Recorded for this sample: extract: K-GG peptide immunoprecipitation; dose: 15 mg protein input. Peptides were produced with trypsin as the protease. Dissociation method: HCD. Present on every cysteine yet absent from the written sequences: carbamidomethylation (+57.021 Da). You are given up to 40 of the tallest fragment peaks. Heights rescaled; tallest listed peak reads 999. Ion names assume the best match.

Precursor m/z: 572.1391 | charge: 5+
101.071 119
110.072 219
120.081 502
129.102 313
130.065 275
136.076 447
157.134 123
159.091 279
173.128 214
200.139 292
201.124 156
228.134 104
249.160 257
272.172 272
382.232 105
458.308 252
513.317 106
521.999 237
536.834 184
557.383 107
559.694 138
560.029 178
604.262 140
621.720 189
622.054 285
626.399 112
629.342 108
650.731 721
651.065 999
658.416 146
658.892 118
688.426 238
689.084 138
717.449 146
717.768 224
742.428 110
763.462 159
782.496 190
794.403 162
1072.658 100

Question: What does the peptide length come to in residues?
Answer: It contains 24 residues.

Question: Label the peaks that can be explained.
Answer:
ion	m/z
y2	272.17
y4	513.32
y5	626.40
y6	763.46
y6²⁺	382.23
y9	1072.66
y9²⁺	536.83
y13²⁺	782.50
y13³⁺	522.00
y14³⁺	559.69
y15³⁺	621.72
y16³⁺	650.73
y17³⁺	688.43
b2	228.13
b7	794.40
a2	200.14
internal SL-CO	173.13
internal SL	201.12
immonium Q	101.07
immonium H	110.07
immonium Y	136.08
immonium W	159.09
y14³⁺ isotope	560.03
y15³⁺ isotope	622.05
y16³⁺ isotope	651.07

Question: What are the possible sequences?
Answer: NIKYSTSLSWIHLLKPLVHLQLPR
Probability: 0.99

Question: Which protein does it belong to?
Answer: TBC1 domain family member 23 (TBC1D23, Q9NUY8), residues 119 to 142.